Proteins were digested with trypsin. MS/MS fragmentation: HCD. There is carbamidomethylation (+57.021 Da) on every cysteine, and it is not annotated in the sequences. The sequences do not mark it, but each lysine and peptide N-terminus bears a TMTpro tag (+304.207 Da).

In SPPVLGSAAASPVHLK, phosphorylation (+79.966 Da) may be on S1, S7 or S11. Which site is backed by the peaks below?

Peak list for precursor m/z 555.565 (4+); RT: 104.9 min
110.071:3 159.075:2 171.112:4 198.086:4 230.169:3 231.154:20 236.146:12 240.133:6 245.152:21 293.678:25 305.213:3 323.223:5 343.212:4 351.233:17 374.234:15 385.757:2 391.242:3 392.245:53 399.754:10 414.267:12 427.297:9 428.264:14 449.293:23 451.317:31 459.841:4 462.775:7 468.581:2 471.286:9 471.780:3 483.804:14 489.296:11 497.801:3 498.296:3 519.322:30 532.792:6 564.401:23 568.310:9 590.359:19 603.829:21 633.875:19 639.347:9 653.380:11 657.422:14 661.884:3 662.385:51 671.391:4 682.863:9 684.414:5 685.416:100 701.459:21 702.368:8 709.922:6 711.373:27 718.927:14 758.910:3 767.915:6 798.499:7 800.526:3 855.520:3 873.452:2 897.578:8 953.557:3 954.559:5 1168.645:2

S11 is the modified position, so the peptide reads SPPVLGSAAAS[Phospho]PVHLK. When tested against y7^2 at 568.310, y8^2 at 603.829 and y9^2 at 639.347, the placement at S11 holds and the placement at S7 does not. The evidence from b1 at 392.245, b4 at 685.416 and y11^2 at 711.373 fits S11 and not S1.

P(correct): 99%
Ion assignments:
110.07  Imm-H
159.08  int. SA
171.11  int. LG
305.21  intact tag
351.23  y3^2
392.25  b1
449.29  y5^2
451.32  y1
471.29  b2-18
483.80  y6-98^2
489.30  b2
519.32  y7-98^2
532.79  y6^2
564.40  y2
568.31  y7^2
590.36  y9-98^2
603.83  y8^2
633.88  y10-98^2
639.35  y9^2
657.42  a4
662.39  y11-98^2
682.86  y10^2
685.42  b4
701.46  y3
702.37  y11-18^2
711.37  y11^2
718.93  y12-98^2
758.91  y12-18^2
767.92  y12^2
798.50  b5
800.53  y4
855.52  b6
897.58  y5